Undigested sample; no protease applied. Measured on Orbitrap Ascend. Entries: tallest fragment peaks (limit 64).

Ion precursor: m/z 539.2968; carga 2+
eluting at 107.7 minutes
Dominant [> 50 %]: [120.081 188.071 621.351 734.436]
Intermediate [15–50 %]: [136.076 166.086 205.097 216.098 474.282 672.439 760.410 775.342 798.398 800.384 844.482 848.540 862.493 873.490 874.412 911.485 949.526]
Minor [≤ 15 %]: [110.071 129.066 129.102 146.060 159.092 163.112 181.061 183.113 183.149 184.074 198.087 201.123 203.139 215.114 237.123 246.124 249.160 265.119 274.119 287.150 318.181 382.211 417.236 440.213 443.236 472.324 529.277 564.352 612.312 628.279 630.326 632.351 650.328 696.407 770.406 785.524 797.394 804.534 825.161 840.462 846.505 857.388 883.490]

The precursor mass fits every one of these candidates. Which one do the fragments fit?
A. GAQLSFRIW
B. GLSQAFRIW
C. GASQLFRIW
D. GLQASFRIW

The answer is C, GASQLFRIW.

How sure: very high
Fragment matches: 120.081 (imm(F)), 129.066 (b2), 159.092 (imm(W)), 198.087 (b3-H2O), 205.097 (y1), 216.098 (b3), 318.181 (y2), 440.213 (b5-NH3), 474.282 (y3), 621.351 (y4), 734.436 (y5), 760.410 (b7), 862.493 (y6), 873.490 (b8), 949.526 (y7)